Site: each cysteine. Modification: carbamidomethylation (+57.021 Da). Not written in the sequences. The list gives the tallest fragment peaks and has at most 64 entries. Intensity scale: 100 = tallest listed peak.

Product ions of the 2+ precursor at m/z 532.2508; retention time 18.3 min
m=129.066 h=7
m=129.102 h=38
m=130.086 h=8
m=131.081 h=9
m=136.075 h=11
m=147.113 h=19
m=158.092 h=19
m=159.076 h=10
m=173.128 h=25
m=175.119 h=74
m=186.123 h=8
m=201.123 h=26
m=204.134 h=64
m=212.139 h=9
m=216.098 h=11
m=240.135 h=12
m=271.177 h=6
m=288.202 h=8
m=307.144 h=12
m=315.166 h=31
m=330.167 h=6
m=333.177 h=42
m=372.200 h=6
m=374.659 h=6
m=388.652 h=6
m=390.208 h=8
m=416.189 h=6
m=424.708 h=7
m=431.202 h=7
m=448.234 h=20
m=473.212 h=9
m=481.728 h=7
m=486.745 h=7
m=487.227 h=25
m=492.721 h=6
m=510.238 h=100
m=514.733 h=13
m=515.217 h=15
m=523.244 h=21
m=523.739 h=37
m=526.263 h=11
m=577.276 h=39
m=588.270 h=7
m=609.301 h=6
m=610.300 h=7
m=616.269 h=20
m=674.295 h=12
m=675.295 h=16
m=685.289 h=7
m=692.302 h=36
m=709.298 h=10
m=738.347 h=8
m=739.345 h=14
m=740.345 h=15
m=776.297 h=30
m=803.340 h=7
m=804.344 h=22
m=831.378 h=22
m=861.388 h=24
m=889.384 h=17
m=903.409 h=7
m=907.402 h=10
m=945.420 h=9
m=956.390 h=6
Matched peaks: 175.119 = y1 +R; 288.202 = y2 +I; 448.234 = y3 +C; 577.276 = y4 +E; 692.302 = y5 +D; 424.708 = y6++ +R; 481.728 = y7++ +N; 216.098 = b2 +TN; 372.200 = b3 +R; 487.227 = b4 +D; 616.269 = b5 +E; 776.297 = b6 +C; 388.652 = b6++; 889.384 = b7 +I; 158.092 = y1-NH3; 271.177 = y2-NH3; 431.202 = y3-NH3; 674.295 = y5-H2O; 831.378 = y6-NH3; 416.189 = y6-NH3++; 945.420 = y7-NH3; 473.212 = y7-NH3++; 588.270 = a5; 861.388 = a7; 523.244 = precursor-H2O++; 523.739 = precursor-NH3++; 515.217 = internal-NRDE
Rank 1: TNRDECIR (secure)
Mods: only the fixed ones
Molecular formula: C40H70N16O16S
Error: -0.6 ppm
Share of listed intensity explained: 45%
Bonds covered: 7 of 7
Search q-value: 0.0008
Organism: Dicentrarchus labrax
Precursor neutral mass: 1062.487 Da
Cleavage: one end was not made by the enzyme
Order taken from the database: none

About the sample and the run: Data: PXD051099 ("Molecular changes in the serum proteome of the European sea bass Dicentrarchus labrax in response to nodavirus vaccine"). The analysed material came from Dicentrarchus labrax. Conditions of this sample: material: blood serum. The proteins had been digested by trypsin. The peptides were measured on Orbitrap Exploris 480.